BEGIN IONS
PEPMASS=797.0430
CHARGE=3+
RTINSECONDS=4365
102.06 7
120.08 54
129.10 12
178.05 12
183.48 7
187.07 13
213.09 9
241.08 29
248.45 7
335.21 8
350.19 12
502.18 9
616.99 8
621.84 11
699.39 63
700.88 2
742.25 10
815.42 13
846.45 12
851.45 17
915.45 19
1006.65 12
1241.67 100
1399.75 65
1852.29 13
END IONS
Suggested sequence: EEDGEEAMVGTPQGLFPQGGKGR
How sure: 90%
Mods: none | Chemical formula: C100H157N29O37S | Monoisotopic mass: 2388.1016 Da | Matched intensity: 76% | Cleavages seen: 6 of 22 | From protein: Chromogranin-A (Chga, P26339) | Location: 311-333 | Protein's organism: Mus musculus | Neutral mass: 2388.107 Da
Ion assignments: y12 at 1241.67 | y14 at 1399.75 | y7 at 699.39 | imm. F at 120.08 | b2-H2O at 241.08 | y18++ at 915.45 | internal GE at 187.07 | y16++ at 815.42 | y7++ at 350.19 | y8 at 846.45 | b7-H2O at 742.25 | a1 at 102.06

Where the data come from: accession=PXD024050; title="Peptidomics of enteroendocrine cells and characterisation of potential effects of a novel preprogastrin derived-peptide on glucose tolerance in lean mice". Organism of origin: Mus musculus. Digestion: none; peptides measured without protease treatment. The instrument used was Q Exactive.